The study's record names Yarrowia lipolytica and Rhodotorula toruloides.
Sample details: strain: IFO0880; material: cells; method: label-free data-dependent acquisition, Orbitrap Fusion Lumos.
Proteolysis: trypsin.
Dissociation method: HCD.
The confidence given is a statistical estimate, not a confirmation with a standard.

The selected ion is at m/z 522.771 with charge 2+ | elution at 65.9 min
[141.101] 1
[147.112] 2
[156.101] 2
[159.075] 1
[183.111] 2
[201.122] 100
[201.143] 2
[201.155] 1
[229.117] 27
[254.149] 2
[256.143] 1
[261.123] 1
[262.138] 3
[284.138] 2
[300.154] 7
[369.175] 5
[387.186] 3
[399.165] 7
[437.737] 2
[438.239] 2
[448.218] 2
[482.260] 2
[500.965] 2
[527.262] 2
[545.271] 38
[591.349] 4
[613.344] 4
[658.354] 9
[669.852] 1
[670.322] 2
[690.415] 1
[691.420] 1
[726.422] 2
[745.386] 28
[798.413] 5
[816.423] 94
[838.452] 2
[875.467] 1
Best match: DIASLPWDK
Assignment confidence: 0.99
Matched intensity: 90%
Bond coverage: 7 of 8
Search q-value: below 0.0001
Specificity: one end was not made by the enzyme
Stretches of unproven order: D1-I2
What each peak is: 201.122: a2 | 816.423: y7 | 545.271: y4 | 745.386: y6 | 229.117: b2 | 658.354: y5 | 300.154: b3 | 399.165: int PWD | 798.413: y7-H2O | 369.175: b4-H2O | 387.186: b4 | 262.138: y2 | 527.262: y4-H2O | 448.218: y3 | 284.138: int PW | 482.260: b5-H2O | 147.112: y1 | 256.143: int PW-CO | 159.075: int AS